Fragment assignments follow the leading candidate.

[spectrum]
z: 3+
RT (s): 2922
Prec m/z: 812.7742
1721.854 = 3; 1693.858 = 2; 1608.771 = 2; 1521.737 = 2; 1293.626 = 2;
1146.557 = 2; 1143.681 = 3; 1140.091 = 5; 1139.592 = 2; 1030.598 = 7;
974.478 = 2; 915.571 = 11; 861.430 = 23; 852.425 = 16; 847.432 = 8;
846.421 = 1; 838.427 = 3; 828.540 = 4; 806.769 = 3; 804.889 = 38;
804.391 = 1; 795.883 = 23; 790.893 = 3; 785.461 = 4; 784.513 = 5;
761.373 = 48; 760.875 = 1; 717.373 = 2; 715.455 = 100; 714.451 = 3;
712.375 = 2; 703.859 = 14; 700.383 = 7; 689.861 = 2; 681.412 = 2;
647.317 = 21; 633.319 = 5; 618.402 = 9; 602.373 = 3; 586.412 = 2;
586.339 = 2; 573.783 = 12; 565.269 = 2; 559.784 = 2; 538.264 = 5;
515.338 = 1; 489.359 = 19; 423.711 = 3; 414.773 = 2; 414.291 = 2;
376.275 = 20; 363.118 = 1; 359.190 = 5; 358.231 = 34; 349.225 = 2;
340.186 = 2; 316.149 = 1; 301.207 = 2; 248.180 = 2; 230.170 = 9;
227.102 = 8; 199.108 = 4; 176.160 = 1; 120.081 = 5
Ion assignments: {"y1 +K[+229.1629]": 376.275, "y2 +L": 489.359, "y3 +E": 618.402, "y4 +P": 715.455, "y4(2+)": 358.231, "y5 +L": 828.540, "y5(2+)": 414.773, "y6 +S": 915.571, "y7 +D": 1030.598, "y8 +L": 1143.681, "b4": 717.373, "b4(2+)": 359.190, "b5 +E": 846.421, "b5(2+)": 423.711, "b7(2+) +TQ": 538.264, "b8 +A": 1146.557, "b8(2+)": 573.783, "b9 +F": 1293.626, "b9(2+)": 647.317, "b10(2+) +L": 703.859, "b11 +D": 1521.737, "b11(2+)": 761.373, "b12 +S": 1608.771, "b12(2+)": 804.889, "b13 +L": 1721.854, "b13(2+)": 861.430, "b15(2+) +PE": 974.478, "y4-18(2+)": 349.225, "b8-17(2+)": 565.269, "b12-18(2+)": 795.883, "b13-18(2+)": 852.425, "a13": 1693.858, "parent-18(3+)": 806.769, "internal-PE-28": 199.108, "internal-PE": 227.102, "internal-LDS": 316.149, "internal-LPE": 340.186, "imm. F": 120.081, "tag ion": 230.170}
Interpretation: [+229.1629]-SERDETQAFLDSLPELK[+229.1629] (confidence 0.99)
Mass error: +2.4 ppm; From protein: YkgJ family cysteine cluster protein (DQK91_19445, A0A6P1ZCM5); Taxon: Oceanidesulfovibrio marinus; Measured neutral mass: 2435.301 Da; Order not fixed by the main ion series: S1-D4, T6-Q7

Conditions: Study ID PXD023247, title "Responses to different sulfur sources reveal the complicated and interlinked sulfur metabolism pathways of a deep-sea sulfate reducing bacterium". Sample origin: Oceanidesulfovibrio marinus. Recorded for this sample: run type: fraction series; strain: CS1; material: cells. The protease here was trypsin. MS instrument: Q Exactive Plus | fragmentation: HCD.